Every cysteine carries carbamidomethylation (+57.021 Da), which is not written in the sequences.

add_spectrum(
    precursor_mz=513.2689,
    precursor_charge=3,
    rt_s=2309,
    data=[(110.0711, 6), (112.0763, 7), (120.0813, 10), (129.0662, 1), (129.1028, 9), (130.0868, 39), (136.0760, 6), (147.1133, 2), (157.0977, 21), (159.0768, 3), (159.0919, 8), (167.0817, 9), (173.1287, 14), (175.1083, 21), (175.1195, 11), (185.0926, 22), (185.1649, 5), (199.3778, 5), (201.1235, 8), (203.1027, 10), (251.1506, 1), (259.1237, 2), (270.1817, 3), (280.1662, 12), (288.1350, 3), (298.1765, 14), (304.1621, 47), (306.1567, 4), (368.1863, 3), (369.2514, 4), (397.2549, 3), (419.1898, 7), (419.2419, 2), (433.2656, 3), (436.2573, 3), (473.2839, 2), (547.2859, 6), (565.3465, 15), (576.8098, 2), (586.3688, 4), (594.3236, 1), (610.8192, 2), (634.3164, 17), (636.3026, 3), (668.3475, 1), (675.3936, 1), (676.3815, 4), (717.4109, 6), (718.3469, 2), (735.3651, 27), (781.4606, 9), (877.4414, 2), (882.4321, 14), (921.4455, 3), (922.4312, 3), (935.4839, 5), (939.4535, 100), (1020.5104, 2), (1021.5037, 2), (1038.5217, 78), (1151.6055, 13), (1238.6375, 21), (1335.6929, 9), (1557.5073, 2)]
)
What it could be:
#1 TTPSIVGFTSKDER 99%
PTMs: none
Calculated monoisotopic mass: 1536.7784 Da
Share of listed intensity explained: 75%
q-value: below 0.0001
Measured neutral mass: 1536.785 Da
Residues the ladder does not order: none
Fragment matches:
| m/z | ion |
|---|---|
| 939.4535 | y8 |
| 1038.5217 | y9 |
| 304.1621 | y2 |
| 735.3651 | y6 |
| 185.0926 | b2-H2O |
| 157.0977 | internal VG |
| 1238.6375 | y11 |
| 175.1083 | a2 |
| 634.3164 | y5 |
| 882.4321 | y7 |
| 298.1765 | internal PSI |
| 173.1287 | internal SI-CO |
| 1151.6055 | y10 |
| 280.1662 | internal PSI-H2O |
| 175.1195 | y1 |
| 120.0813 | F immonium |
| 203.1027 | b2 |
| 129.1028 | internal VG-CO |
| 1335.6929 | y12 |
| 201.1235 | internal SI |
| 419.1898 | y3 |
| 547.2859 | y4 |
| 922.4312 | y8-NH3 |
| 921.4455 | y8-H2O |
| 368.1863 | y6++ |
| 270.1817 | internal IVG |
| 1021.5037 | y9-NH3 |
| 610.8192 | y11-H2O++ |
| 1020.5104 | y9-H2O |
| 668.3475 | y12++ |

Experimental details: Recorded for this sample: organism: Treponema phagedenis; material: cell pellet. Protease used: trypsin. MS used: Q Exactive.